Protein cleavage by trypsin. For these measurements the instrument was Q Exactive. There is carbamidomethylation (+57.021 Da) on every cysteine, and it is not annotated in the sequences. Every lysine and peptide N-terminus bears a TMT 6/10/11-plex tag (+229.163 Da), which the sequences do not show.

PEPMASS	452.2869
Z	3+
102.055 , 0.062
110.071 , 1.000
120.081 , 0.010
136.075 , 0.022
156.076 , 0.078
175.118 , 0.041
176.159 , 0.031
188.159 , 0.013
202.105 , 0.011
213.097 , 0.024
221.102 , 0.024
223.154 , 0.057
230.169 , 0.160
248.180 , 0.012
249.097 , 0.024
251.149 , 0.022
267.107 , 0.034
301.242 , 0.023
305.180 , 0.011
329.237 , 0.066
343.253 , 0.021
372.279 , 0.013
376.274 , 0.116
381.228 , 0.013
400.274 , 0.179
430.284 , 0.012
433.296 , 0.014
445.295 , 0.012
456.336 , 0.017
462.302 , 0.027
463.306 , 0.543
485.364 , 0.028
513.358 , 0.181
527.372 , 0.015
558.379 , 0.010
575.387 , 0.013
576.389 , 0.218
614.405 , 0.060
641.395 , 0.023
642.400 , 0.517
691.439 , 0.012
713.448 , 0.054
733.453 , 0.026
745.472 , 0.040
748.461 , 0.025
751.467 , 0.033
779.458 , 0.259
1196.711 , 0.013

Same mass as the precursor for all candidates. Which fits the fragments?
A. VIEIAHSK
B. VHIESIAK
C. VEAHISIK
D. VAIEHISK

Candidate D.

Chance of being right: 0.99
Peak annotations:
y1: 376.274
y2: 463.306
y3: 576.389
y4: 713.448
b1: 329.237
b2: 400.274
b3: 513.358
b4: 642.400
b5: 779.458
y2-H2O: 445.295
y2-H2O++: 223.154
y3-H2O: 558.379
b5-H2O++: 381.228
a1: 301.242
a2: 372.279
a3: 485.364
a4: 614.405
a5: 751.467
EH-H2O internal: 249.097
HI internal: 251.149
EH internal: 267.107
imm(E): 102.055
imm(H): 110.071
intact tag: 230.169